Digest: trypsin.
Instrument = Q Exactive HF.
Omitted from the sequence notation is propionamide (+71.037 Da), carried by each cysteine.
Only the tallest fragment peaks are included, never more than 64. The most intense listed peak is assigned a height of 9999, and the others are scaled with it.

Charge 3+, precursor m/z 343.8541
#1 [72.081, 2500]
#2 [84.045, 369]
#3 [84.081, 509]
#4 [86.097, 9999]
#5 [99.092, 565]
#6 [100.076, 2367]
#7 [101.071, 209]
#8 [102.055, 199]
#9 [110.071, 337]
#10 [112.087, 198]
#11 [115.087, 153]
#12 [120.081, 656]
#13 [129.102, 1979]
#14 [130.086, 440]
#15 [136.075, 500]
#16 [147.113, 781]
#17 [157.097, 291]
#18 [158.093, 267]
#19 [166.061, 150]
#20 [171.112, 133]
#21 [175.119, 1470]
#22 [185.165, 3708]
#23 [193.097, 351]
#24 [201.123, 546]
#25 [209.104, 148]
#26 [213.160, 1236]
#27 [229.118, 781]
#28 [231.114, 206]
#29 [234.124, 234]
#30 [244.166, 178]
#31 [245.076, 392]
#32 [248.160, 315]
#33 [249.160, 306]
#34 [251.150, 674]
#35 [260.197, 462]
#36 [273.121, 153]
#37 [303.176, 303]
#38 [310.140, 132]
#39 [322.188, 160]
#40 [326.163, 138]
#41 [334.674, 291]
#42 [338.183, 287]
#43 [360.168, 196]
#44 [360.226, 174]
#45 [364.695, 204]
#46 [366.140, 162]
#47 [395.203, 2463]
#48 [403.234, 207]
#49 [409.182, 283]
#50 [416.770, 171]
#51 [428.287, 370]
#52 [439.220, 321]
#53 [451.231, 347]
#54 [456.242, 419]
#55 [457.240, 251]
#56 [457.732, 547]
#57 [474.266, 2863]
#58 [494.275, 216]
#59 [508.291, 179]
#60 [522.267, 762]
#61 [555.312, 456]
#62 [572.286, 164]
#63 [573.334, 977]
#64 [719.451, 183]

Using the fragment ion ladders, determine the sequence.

The precursor ion (m/z 343.8541, charge 3+) has a neutral mass of 1028.540 Da.

y-ion ladder, read starting at the C-terminus, from H2O plus a proton (19.018):
y1 175.119: +156.101 = R
y2 338.183: +163.064 = Y
y3 395.203: +57.020 = G
y4 508.291: +113.088 = L/I
Intact peptide (MH+) less the final y ion: 521.26 = residues not identified by this step

The b-ion series, read from the N-terminus, with a start of 1.007 (one proton):
b2 251.150: +250.143 = a gap (could be H + L/I, in either order)
b3 322.188: +71.038 = A
b4 451.231: +129.043 = E
b5 522.267: +71.036 = A

Partial sequence: <250.143>AEALGYR. Mass does not tell L from I, so L stands for either.

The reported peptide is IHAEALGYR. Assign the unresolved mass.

250.143 = IH (calculated 250.143)
Calculated mass 1028.540 Da; observed 1028.540 Da.

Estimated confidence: confident
What each peak is: 86.097 = imm L/I | 395.203 = y(3) | 175.119 = y(1) | 522.267 = b(5) | 251.150 = b(2) | 136.075 = imm Y | 84.045 = imm E-H2O | 451.231 = b(4) | 110.071 = imm H | 338.183 = y(2) | 409.182 = int(HAEA) | 158.093 = y(1)-NH3 | 494.275 = a(5) | 102.055 = imm E | 112.087 = imm R-NH3 | 508.291 = y(4) | 322.188 = b(3)